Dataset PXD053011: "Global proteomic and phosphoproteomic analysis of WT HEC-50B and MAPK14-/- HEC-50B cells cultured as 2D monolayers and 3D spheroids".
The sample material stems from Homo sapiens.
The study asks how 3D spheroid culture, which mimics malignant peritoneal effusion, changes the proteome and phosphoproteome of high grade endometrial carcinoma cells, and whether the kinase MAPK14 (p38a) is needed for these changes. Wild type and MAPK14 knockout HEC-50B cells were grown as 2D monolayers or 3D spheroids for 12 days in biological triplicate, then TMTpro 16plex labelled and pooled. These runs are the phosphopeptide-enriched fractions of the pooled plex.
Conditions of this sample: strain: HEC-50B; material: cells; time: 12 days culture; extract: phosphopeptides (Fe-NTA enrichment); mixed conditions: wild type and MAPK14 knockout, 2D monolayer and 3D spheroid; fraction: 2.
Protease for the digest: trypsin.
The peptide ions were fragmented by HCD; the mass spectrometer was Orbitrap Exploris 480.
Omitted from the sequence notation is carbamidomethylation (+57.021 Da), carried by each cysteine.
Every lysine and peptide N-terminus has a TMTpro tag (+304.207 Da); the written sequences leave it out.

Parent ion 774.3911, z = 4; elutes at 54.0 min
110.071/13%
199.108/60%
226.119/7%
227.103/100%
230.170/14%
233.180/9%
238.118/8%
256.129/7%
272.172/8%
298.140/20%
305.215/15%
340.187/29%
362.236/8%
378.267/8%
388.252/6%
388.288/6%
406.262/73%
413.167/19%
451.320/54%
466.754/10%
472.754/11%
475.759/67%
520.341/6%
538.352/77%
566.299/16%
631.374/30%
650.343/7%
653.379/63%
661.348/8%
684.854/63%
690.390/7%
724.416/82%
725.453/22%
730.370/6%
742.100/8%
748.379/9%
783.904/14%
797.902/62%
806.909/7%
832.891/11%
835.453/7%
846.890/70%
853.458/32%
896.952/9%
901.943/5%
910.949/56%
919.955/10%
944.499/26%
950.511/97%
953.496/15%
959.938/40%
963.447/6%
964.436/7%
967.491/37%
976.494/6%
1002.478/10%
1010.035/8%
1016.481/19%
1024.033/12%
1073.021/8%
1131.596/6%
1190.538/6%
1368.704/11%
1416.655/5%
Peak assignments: int(PE-CO) = 199.108 | int(PQ) = 226.119 | int(PE) = 227.103 | int(PEA) = 298.140 | cleaved tag = 305.215 | int(PEL) = 340.187 | a1 = 378.267 | b1 = 406.262 | int(PEAD) = 413.167 | y1 = 451.320 | y6-H2O(2+) = 466.754 | y6(2+) = 475.759 | y2-H2O = 520.341 | y2 = 538.352 | b7(2+) = 566.299 | b3 = 631.374 | b9(2+) = 650.343 | y3 = 653.379 | b10-H3PO4(2+) = 684.854 | y4 = 724.416 | b12-H3PO4(2+) = 797.902 | y5-H2O = 835.453 | b12(2+) = 846.890 | y5 = 853.458 | b14-H3PO4(2+) = 910.949 | y6 = 950.511 | b14(2+) = 959.938 | b15-H3PO4(2+) = 967.491 | b15(2+) = 1016.481 | b16-H3PO4(2+) = 1024.033 | b16(2+) = 1073.021 | b7 = 1131.596 | b10-H3PO4 = 1368.704
Match: TPQPCSRPAS[+79.9663]PEPELLPEADSK
Probability correct: 0.99
Modifications: phosphorylation on S10
Calculated mass: 3093.5339 Da
Explained intensity: 81%
Bonds covered: 13 of 21
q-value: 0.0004
From protein: Kinesin-like protein KIF1A (KIF1A, Q12756)
Species: Homo sapiens
Precursor neutral mass: 3093.535 Da
Order taken from the database: P2-Q3, P4-R7, P8-A9, S10-E12, P13-E14